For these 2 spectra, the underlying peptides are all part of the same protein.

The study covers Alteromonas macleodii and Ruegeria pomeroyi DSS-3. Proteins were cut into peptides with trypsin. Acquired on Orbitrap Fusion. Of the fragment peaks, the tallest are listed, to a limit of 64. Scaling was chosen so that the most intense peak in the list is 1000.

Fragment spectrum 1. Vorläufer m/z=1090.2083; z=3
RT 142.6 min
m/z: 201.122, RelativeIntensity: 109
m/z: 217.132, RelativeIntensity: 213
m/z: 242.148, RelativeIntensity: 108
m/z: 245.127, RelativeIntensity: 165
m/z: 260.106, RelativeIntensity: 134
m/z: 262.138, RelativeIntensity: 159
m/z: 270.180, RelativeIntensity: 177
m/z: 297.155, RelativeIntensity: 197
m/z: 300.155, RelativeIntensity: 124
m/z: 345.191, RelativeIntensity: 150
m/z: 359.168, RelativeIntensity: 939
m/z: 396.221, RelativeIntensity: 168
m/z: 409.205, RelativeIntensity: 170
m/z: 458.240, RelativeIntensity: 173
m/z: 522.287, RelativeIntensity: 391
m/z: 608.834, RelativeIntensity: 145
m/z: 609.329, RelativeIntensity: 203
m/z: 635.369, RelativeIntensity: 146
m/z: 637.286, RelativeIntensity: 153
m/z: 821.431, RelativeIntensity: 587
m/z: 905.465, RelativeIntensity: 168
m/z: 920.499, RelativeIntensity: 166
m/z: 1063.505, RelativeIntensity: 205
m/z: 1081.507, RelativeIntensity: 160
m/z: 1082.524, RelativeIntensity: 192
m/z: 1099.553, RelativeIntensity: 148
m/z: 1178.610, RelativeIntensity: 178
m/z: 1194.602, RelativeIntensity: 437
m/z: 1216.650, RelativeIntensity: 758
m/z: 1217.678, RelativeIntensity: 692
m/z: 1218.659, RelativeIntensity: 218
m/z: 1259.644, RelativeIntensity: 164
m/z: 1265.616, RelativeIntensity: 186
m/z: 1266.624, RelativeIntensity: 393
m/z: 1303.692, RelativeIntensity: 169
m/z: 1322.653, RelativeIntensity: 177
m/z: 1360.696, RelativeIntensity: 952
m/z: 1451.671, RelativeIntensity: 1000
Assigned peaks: internal PF-28 (217.132) | internal AGL (242.148) | internal PF (245.127) | b3 (260.106) | y2 (262.138) | internal PAQ (297.155) | internal GLE (300.155) | internal PFN (359.168) | internal PAQV (396.221) | y3 (409.205) | internal PFNV (458.240) | y4 (522.287) | y11^2 (608.834) | y5 (635.369) | y7 (821.431) | y8 (920.499) | b10-18 (1063.505) | b10 (1081.507) | b11 (1194.602) | y11 (1216.650) | b12 (1265.616) | y12 (1303.692) | b13 (1322.653) | y13 (1360.696) | b14 (1451.671)
Peptide candidates:
* MAGLEAEIHELAGEPFNVGSPAQVGEILFDK: 99%

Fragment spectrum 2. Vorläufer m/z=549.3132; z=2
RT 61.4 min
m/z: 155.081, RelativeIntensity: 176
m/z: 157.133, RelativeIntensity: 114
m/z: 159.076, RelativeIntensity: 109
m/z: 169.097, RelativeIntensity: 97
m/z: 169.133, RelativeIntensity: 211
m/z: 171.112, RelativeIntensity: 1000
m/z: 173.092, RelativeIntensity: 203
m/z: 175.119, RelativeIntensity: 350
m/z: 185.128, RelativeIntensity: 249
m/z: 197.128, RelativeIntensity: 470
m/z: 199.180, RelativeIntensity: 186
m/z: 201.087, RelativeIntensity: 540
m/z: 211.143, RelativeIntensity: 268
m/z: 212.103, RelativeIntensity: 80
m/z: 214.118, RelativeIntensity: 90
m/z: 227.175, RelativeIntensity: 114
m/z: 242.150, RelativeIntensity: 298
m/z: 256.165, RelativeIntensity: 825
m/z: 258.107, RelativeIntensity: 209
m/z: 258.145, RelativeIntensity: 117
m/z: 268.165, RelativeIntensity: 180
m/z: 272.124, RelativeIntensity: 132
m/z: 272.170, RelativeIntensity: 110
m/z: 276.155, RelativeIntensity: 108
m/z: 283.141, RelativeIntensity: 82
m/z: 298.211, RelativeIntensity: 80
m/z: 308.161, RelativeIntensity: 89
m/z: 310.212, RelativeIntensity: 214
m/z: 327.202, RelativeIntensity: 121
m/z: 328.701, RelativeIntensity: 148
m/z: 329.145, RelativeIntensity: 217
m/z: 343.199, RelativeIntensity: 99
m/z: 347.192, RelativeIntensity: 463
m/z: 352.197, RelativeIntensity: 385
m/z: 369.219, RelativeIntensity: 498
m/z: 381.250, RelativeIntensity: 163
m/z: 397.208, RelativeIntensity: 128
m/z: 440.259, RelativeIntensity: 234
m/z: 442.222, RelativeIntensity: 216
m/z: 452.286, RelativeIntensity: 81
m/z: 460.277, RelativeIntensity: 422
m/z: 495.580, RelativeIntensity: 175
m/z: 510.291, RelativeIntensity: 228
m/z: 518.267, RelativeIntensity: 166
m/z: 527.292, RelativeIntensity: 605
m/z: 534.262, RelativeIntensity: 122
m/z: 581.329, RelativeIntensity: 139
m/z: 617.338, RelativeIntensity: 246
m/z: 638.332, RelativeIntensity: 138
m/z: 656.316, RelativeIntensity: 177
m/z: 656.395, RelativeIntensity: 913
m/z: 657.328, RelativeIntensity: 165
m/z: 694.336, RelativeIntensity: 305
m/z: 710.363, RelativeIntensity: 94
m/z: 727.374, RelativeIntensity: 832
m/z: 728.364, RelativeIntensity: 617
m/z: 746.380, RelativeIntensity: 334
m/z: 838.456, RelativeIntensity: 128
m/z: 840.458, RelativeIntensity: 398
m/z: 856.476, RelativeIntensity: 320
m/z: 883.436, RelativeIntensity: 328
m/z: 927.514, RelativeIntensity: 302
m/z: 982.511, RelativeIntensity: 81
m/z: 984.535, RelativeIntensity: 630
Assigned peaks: b2 (171.112) | b3 (242.150) | internal GAE (258.107) | y2-18 (258.145) | internal APV (268.165) | internal AEA (272.124) | y2 (276.155) | internal PVI (310.212) | y6^2 (328.701) | internal GAEA (329.145) | y3 (347.192) | internal APVI (381.250) | internal EAPV (397.208) | y4 (460.277) | internal PVIAE (510.291) | y6 (656.395) | y8 (856.476) | y9 (927.514) | y10 (984.535)
Peptide candidates:
* LGAEAPVIAEK: 99%

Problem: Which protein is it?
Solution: DNA polymerase I (polA, Q5LLS7, Ruegeria pomeroyi).

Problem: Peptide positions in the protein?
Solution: LGAEAPVIAEK (295-305), MAGLEAEIHELAGEPFNVGSPAQVGEILFDK (567-597).

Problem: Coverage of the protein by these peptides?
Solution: Of the 933 residues in the protein, the peptides cover 42, or 5%.